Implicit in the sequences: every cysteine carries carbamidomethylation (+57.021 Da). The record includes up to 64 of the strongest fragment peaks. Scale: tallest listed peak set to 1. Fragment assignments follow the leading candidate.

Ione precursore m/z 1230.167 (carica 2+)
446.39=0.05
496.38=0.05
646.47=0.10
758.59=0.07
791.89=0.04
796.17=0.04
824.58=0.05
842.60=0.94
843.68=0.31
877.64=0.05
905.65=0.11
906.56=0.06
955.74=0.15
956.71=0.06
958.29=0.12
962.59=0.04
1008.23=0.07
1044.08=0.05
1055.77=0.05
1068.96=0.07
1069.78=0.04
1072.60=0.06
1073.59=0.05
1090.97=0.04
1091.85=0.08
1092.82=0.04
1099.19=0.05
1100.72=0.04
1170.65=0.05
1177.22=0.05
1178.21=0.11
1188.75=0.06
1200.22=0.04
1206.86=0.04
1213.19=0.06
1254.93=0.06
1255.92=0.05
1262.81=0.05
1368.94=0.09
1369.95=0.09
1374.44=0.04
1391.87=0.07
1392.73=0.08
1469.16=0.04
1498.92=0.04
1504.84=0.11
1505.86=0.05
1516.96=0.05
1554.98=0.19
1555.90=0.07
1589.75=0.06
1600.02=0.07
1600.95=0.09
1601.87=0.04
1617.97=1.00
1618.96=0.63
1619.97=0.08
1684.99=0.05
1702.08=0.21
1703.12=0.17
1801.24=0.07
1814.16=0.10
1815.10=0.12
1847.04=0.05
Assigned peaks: 446.39: y4 | 646.47: y6 | 758.59: b7 | 824.58: y8-18 | 842.60: y8 | 843.68: y8 iso1 | 877.64: a8 | 905.65: b8 | 906.56: b8 iso1 | 955.74: y9 | 956.71: y9 iso1 | 958.29: b18^2 | 962.59: b9 | 1068.96: y10 | 1069.78: y10 iso1 | 1091.85: b10 | 1092.82: b10 iso1 | 1100.72: y21-18^2 | 1188.75: b11-17 | 1254.93: y12 | 1255.92: y12 iso1 | 1262.81: b12 | 1368.94: y13 | 1369.95: y13 iso1 | 1391.87: b13 | 1392.73: b13 iso1 | 1504.84: b14 | 1505.86: b14 iso1 | 1554.98: y15 | 1555.90: y15 iso1 | 1600.02: b15-18 | 1600.95: b15-17 | 1601.87: b15-17 iso1 | 1617.97: b15 | 1618.96: b15 iso1 | 1684.99: y16-17 | 1702.08: y16 | 1703.12: y16 iso1 | 1801.24: y17 | 1814.16: b17 | 1815.10: b17 iso1
Peptide: KIGMTQVFGENGELIPVTVVEAK
ID confidence: 99%
Modified residues: none; Elemental formula: C110H183N27O34S; Backbone bonds with an ion: 13 of 22; Protein: Large ribosomal subunit protein uL3 (rplC, A6QJ92); Residues: 9-31; Residues whose order the peaks leave open: K1-Q6, P16-V17, V20-K23

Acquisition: Source species: Staphylococcus aureus subsp. aureus str. Newman. Proteins were subjected to digestion with trypsin. Ion dissociation was performed by CID. The fragment scans are low resolution (about ±0.5 m/z).